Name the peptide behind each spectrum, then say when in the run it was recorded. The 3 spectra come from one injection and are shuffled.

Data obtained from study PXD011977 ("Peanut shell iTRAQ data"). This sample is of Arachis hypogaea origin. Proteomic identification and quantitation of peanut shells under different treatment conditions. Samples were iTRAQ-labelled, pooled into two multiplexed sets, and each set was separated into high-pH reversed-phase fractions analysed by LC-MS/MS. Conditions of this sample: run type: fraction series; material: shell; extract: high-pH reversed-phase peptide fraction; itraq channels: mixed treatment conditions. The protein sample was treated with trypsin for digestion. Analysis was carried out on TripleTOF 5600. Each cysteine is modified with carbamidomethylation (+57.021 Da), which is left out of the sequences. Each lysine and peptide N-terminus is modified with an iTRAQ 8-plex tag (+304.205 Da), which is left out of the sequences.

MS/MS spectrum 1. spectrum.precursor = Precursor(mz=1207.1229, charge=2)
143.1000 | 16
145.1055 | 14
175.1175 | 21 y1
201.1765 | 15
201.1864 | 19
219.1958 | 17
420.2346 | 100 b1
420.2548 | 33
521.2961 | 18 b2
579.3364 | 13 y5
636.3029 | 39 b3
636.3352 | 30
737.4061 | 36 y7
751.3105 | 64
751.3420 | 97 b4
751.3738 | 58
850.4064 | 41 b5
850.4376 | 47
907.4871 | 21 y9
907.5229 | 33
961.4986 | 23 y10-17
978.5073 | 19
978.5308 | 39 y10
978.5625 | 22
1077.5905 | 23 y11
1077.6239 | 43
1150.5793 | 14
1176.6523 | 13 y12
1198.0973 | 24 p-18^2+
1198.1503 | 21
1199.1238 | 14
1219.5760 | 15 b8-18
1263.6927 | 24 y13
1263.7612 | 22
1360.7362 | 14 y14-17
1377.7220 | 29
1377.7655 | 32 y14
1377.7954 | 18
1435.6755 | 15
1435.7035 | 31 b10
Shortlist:
1. DTDDVWNSVVAGLGTGALYR (prob. 99%)
Eluted at 53.4 min

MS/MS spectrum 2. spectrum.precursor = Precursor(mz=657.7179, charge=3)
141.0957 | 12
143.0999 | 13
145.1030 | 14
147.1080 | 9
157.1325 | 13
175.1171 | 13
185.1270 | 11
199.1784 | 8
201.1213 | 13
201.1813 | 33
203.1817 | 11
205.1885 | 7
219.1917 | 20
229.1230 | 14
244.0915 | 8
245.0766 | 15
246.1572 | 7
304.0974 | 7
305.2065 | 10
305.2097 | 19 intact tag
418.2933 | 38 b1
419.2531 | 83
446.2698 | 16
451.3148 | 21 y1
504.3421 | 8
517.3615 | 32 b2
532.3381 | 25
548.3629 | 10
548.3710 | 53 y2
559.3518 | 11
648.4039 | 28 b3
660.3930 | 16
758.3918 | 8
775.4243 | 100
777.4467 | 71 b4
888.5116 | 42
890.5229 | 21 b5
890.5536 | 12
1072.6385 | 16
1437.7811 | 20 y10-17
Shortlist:
1. IVMELFADVTPK (prob. 99%)
Eluted at 56.8 min

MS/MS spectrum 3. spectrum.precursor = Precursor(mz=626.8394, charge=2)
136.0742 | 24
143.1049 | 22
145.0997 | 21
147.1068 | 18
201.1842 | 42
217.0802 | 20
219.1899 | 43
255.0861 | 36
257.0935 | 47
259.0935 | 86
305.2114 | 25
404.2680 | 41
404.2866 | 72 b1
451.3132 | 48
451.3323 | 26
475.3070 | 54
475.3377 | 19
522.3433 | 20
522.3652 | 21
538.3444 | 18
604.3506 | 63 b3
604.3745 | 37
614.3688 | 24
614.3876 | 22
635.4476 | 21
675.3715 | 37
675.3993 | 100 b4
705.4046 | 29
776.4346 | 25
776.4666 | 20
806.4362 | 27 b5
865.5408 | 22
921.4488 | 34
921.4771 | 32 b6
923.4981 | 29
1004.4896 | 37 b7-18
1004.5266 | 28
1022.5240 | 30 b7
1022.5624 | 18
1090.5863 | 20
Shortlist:
1. VAEAMDTLV (prob. 99%)
Eluted at 43.5 min